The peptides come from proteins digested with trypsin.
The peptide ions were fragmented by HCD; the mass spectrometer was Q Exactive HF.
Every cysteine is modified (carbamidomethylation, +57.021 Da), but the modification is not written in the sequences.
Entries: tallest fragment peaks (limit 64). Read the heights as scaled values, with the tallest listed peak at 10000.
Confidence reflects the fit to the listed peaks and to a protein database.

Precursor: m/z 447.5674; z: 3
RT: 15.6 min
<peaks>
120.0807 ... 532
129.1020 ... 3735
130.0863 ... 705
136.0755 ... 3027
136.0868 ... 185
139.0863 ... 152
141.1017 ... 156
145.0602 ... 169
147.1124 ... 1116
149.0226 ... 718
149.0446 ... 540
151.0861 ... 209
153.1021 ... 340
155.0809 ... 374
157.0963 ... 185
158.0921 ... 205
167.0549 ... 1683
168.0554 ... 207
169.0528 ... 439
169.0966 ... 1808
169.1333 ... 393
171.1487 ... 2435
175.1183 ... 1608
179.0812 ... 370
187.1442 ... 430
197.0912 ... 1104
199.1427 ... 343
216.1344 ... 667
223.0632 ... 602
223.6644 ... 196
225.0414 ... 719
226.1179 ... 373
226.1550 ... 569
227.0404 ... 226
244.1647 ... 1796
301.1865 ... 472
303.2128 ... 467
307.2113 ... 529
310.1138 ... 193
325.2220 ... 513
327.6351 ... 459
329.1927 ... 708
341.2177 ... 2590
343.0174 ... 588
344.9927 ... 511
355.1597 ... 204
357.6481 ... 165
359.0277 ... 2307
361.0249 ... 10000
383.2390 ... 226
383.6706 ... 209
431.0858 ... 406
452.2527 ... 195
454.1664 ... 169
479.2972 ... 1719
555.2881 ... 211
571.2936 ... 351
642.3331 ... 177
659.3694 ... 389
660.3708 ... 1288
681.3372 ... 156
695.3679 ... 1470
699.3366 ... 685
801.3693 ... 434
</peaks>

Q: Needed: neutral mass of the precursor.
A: With 1.00728 as the proton mass, (m/z − 1.00728) × 3 = 1339.680 Da.

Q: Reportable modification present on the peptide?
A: No modifications to list.

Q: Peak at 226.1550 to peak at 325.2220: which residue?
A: The distance between the peaks is 99.0670, which fits the residue mass of valine (V), 99.0684.

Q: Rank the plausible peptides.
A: KPVPGYGSGDHVK
ID confidence: secure, 99%

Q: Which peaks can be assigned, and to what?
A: y1-H2O 129.10, imm. Y 136.08, b5 479.30, y1 147.11, y1-NH3 130.09, y7 699.34, b2 226.16, b3-H2O 307.21, b3 325.22, y3 383.24, y5 555.29, y7-H2O 681.34

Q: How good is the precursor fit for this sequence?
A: The computed m/z is 447.5701; the error is therefore -6.0 ppm.